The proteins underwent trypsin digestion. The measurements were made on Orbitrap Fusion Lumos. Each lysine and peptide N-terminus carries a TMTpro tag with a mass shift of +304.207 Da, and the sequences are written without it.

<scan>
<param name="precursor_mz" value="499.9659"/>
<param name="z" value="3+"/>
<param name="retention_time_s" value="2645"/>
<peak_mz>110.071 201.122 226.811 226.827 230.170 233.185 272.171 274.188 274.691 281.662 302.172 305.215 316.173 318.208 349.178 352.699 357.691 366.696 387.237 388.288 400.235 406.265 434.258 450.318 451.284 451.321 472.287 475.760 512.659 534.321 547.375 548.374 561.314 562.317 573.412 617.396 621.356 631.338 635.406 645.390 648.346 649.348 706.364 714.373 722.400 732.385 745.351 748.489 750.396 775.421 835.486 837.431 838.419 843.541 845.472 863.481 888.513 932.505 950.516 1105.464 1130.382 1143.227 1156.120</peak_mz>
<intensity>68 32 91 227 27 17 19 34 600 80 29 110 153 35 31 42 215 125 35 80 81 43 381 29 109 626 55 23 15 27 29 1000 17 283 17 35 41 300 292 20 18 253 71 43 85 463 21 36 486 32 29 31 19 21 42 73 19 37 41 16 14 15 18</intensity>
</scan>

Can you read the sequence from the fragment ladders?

From precursor m/z 499.9659 and charge 3+, the neutral mass comes to 1496.876 Da.

y ladder as read from the C-terminus, with water plus a proton (19.018) as the base:
y1 451.321: +432.303 = K(+304.21)
y2 548.374: +97.053 = P
y3 635.406: +87.032 = S
y4 748.489: +113.083 = L/I
The whole peptide (MH+) lies 749.39 above the last y ion, matching unidentified residues

b ladder as read from the N-terminus, with a proton (1.007) as the base:
b1 434.258: +433.251 = E with the terminal +304.21
b2 562.317: +128.059 = Q
b3 649.348: +87.031 = S
b4 750.396: +101.048 = T
b5 863.481: +113.085 = L/I
b6 950.516: +87.035 = S
From the last b ion to the whole peptide (MH+ - H2O): 529.36 = tentatively K(+304.21) + P, order unknown

The peptide EQSTLSPK is the match, with a theoretical mass of 1496.870 Da. These steps cannot tell L from I.

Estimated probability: 99%
Identified fragments:
201.12,int(LS)
274.69,y2++
302.17,int(STL)
305.22,intact tag
318.21,y3++
406.27,a1
434.26,b1
451.32,y1
534.32,a2
548.37,y2
562.32,b2
617.40,y3-H2O
621.36,a3
631.34,b3-H2O
635.41,y3
649.35,b3
722.40,a4
732.39,b4-H2O
748.49,y4
750.40,b4
835.49,a5
845.47,b5-H2O
863.48,b5
932.51,b6-H2O
950.52,b6